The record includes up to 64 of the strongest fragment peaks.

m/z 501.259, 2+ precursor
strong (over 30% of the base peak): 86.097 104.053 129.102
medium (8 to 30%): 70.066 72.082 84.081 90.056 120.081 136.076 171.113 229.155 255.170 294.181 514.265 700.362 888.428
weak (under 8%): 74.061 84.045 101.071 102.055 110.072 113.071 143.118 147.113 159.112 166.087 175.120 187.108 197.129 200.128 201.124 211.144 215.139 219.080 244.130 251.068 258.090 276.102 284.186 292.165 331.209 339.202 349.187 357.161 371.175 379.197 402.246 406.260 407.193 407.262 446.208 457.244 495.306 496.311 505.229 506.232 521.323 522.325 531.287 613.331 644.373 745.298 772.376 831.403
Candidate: LGMSVGYKF 0.99
Modified residues: none; Monoisotopic mass: 1000.5052 Da; Bond coverage: 8 of 8; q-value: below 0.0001; Protein match: Outer membrane protein beta-barrel domain-containing protein (MXAN_5686, Q1D0J9); Position in protein: 180-188; Order not fixed by the main ion series: none
Marked peaks: 72.082 (imm(V)), 84.081 (imm(K-17)), 86.097 (imm(L/I)), 104.053 (imm(M)), 120.081 (imm(F)), 136.076 (imm(Y)), 143.118 (a2), 159.112 (internal-SV-28), 166.087 (y1), 171.113 (b2), 187.108 (internal-SV), 219.080 (internal-MS), 244.130 (internal-SVG), 258.090 (internal-GMS-18), 276.102 (internal-GMS), 292.165 (internal-YK), 294.181 (y2), 349.187 (internal-GYK), 371.175 (b4-18), 407.193 (internal-SVGY), 457.244 (y3), 514.265 (y4), 613.331 (y5), 700.362 (y6), 831.403 (y7), 888.428 (y8)

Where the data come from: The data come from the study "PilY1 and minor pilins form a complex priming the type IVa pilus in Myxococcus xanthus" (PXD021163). Taxon: Myxococcus xanthus DK 1622. The study asks how PilY1 and four minor pilins contribute to type IVa pilus extension in Myxococcus xanthus. Label-free proteomics was used on whole-cell extracts of cells grown on CTT agar and on pull-downs of tagged PilY1.3 or PilW3 against tagged GFP controls, to find interaction partners within the pilus machine. Conditions of this sample: strain: DK1622 derivative. Enzyme used for proteolysis: trypsin. Tandem mass spectra were obtained on Q Exactive.